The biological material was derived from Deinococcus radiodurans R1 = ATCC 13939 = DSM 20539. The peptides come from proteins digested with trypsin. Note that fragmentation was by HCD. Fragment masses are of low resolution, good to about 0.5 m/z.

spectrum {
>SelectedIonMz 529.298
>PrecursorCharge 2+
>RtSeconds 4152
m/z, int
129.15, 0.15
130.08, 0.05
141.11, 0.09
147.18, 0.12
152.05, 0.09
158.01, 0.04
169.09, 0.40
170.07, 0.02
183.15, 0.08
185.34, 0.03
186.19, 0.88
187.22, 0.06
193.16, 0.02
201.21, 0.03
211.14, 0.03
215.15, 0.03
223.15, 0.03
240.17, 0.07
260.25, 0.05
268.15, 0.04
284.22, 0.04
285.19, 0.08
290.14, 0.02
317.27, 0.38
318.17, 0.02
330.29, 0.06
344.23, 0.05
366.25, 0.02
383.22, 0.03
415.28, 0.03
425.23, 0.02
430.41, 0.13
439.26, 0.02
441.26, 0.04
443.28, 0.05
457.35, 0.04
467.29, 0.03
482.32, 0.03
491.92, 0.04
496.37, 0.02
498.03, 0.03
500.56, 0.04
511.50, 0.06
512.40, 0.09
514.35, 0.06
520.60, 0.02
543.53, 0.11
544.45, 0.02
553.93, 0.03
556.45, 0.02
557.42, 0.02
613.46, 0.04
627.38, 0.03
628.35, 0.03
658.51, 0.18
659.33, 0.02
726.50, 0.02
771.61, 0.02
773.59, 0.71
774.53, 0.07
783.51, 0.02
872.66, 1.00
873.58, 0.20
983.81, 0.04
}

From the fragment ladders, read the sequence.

The precursor m/z of 529.298 at charge 2+ translates to a neutral mass of 1056.581 Da.

y ions: C-terminus first, starting mass water plus a proton (19.018):
y1 147.18: +128.16 = K/Q
y2 260.25: +113.07 = L/I
y3 317.27: +57.02 = G
y4 430.41: +113.14 = L/I
y5 543.53: +113.12 = L/I
y6 658.51: +114.98 = D
y7 773.59: +115.08 = D
y8 872.66: +99.07 = V
What is left from the last y ion to MH+: 184.93 = a gap that may be A + N, or G + K/Q (this step gives no order)

Take a proton (1.007) as the start and read the b series from the N-terminus:
b2 186.19: +185.18 = a gap that may be A + N, or G + K/Q (this step gives no order)
b3 285.19: +99.00 = V

Sequence with mass gaps: [185.18 Da]VDDLLGL(K/Q). Any L could be I.

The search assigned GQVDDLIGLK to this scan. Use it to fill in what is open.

GQ accounts for the 185.18 gap (calc. 185.080).
Whole peptide: calculated 1056.582 Da, measured 1056.581.

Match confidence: firm
Fragment matches: 147.18: y1 | 260.25: y2 | 317.27: y3 | 430.41: y4 | 543.53: y5 | 658.51: y6 | 773.59: y7 | 872.66: y8 | 186.19: b2 | 285.19: b3 | 129.15: y1-H2O | 169.09: b2-NH3 | 268.15: b3-NH3 | 383.22: b4-NH3 | 544.45: y5 iso1 | 659.33: y6 iso1 | 774.53: y7 iso1 | 873.58: y8 iso1